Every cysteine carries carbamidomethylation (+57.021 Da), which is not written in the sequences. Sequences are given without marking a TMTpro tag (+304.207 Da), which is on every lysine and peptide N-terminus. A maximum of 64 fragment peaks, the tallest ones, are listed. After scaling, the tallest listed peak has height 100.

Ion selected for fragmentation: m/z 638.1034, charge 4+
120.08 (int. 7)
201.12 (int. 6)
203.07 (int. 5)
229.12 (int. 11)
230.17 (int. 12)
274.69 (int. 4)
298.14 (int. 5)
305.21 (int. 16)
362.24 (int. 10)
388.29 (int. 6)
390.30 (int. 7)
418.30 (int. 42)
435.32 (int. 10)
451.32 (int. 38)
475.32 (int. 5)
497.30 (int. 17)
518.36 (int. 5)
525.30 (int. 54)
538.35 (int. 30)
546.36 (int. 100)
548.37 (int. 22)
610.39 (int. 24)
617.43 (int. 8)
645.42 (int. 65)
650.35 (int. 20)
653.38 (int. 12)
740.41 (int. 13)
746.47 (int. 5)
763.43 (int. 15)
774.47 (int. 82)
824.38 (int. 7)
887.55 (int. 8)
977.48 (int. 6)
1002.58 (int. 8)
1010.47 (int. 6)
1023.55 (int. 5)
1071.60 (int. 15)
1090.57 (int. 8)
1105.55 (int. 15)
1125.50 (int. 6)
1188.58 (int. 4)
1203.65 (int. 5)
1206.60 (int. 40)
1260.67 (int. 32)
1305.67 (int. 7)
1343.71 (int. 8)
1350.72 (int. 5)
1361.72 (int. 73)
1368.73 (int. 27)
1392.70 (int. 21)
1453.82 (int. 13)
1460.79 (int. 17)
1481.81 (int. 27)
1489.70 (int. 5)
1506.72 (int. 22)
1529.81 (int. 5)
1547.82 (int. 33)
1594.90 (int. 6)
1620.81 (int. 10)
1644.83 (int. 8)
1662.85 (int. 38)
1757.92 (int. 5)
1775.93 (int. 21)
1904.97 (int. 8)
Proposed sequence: none found
Precursor neutral mass: 2548.384 Da

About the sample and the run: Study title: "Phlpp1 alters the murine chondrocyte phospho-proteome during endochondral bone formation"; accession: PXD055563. The origin of the sample is Mus musculus. Sample conditions: material: chondrocytes; extract: total protein (unenriched); fraction: 09. Peptides were produced with trypsin as the protease. Recorded on Orbitrap Fusion Lumos.